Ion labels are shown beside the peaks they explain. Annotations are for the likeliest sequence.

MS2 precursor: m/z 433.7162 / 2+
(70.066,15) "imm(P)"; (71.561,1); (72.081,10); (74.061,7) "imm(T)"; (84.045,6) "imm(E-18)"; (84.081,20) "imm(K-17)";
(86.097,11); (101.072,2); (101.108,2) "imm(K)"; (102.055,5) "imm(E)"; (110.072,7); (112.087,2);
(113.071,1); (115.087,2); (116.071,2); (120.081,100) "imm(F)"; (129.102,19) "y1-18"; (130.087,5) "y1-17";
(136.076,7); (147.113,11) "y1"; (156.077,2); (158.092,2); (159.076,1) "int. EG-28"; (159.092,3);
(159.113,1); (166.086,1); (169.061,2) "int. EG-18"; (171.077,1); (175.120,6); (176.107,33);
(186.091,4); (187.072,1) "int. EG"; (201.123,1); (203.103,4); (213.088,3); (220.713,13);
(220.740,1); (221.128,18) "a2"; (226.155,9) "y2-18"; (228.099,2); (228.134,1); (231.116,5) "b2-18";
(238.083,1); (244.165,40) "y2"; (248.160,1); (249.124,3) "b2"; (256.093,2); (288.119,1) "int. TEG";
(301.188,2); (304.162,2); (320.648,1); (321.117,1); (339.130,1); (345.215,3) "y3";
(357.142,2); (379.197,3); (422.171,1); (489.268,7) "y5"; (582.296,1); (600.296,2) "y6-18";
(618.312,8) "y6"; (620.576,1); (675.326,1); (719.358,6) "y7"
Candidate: FTEGSTPK
Posterior probability: 0.99
Monoisotopic mass: 865.4181 Da; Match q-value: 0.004; Taxon: Plasmodium falciparum

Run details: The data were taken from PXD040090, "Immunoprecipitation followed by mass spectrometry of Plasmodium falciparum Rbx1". The sample material stems from Plasmodium falciparum 3D7. Conditions of this sample: treatment: Myc-Trap immunoprecipitation; extract: anti-Myc immunoprecipitate eluate. Digested with trypsin. The fragmentation method was HCD, and the measurements were made on Q Exactive HF.